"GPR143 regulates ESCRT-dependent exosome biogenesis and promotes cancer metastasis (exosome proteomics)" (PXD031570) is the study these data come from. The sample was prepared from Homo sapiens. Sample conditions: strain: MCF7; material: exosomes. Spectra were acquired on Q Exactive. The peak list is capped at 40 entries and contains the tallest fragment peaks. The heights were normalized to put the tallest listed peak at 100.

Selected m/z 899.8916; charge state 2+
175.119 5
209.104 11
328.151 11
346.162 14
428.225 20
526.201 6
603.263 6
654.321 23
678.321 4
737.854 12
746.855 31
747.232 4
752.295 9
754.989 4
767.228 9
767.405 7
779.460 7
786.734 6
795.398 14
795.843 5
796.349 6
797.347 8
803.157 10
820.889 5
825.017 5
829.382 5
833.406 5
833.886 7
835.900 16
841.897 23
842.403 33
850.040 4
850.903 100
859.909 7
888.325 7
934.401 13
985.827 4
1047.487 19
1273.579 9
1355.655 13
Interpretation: AHHGEAGHHLPEPSS(+79.97)R (confidence 55%); alternatively AHHGEAGHHLPEPS(+79.97)SR (confidence 45%)
These differ only in where the modification sits.
From protein: Stanniocalcin-2 (STC2, O76061) | Species: Homo sapiens | Observed mass: 1797.769 Da
Fragment assignments for the first candidate:
* 175.119 = y1
* 209.104 = b2
* 328.151 = b3-H2O
* 346.162 = b3
* 428.225 = y4-H3PO4
* 526.201 = y4
* 603.263 = b6
* 654.321 = y6-H3PO4
* 678.321 = y13-H3PO4^2
* 746.855 = y14-H3PO4^2
* 752.295 = y6
* 767.405 = y7-H3PO4
* 795.843 = y14^2
* 796.349 = y14^2+i
* 797.347 = b8
* 850.903 = parent-H3PO4^2
* 934.401 = b9
* 1047.487 = b10
* 1273.579 = b12
* 1355.655 = y13-H3PO4